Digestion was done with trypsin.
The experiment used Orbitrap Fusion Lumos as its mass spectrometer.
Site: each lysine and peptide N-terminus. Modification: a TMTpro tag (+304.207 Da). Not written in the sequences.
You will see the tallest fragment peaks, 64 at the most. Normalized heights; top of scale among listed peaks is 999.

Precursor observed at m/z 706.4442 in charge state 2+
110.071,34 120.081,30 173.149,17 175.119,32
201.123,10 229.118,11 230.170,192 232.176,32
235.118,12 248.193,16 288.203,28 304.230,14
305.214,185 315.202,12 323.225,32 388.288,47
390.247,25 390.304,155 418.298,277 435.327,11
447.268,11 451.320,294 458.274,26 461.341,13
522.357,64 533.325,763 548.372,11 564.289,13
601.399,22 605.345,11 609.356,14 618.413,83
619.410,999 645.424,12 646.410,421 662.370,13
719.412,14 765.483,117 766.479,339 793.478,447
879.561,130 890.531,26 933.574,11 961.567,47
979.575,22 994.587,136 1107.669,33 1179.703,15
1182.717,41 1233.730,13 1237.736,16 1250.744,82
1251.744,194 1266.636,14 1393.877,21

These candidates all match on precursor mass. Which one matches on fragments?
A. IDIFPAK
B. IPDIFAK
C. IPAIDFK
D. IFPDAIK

A fits best.

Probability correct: 99%
Fragment matches: 120.081: imm(F), 201.123: internal-DI-CO, 229.118: internal-DI, 305.214: intact tag, 390.304: a(1)+, 418.298: b(1)+, 451.320: y(1)+, 522.357: y(2)+, 533.325: b(2)+, 601.399: y(3)-H2O+, 618.413: a(3)+, 619.410: y(3)+, 646.410: b(3)+, 765.483: a(4)+, 766.479: y(4)+, 793.478: b(4)+, 879.561: y(5)+, 890.531: b(5)+, 933.574: a(6)+, 961.567: b(6)+, 994.587: y(6)+